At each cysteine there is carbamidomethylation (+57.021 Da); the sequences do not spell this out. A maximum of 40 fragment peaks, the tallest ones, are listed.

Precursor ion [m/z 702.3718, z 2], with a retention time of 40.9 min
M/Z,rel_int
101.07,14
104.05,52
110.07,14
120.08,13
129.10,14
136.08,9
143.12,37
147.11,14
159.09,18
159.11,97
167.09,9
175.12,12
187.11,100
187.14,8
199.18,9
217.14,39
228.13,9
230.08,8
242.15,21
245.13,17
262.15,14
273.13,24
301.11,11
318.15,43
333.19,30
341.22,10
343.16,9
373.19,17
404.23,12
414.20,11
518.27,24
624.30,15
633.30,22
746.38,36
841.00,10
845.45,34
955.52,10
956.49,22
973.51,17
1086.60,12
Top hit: SVMLQVLDNAWK
Conf.: very strong
Other possibilities: none close
Calculated monoisotopic mass: 1402.7279 Da; Matched intensity: 80%; Bonds covered: 10 of 11; Neutral mass: 1402.729 Da
Fragment assignments:
imm. Q: 101.07
imm. M: 104.05
y1-18: 129.10
y1: 147.11
imm. W: 159.09
a2: 159.11
b2: 187.11
internal ML-28: 217.14
internal QV: 228.13
internal DN: 230.08
internal LQ: 242.15
internal ML: 245.13
internal DNA: 301.11
b3: 318.15
y2: 333.19
internal LQV: 341.22
internal LDN: 343.16
internal MLQ: 373.19
y3: 404.23
internal LDNA: 414.20
y4: 518.27
y5: 633.30
y6: 746.38
y7: 845.45
y8-17: 956.49
y8: 973.51
y9: 1086.60

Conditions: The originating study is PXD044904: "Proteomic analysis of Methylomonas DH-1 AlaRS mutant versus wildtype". Source organism: Methylomonas sp. The study asks why a single-point mutation (L219M) in alanyl-tRNA synthetase raises lactate tolerance in the methanotroph Methylomonas sp. DH-1. Whole-cell proteomes of strains carrying wild-type AlaRS or AlaRS L219M were compared under normal growth and lactate stress. The sample was digested using trypsin. Instrument: Q Exactive Plus (fragmentation by HCD).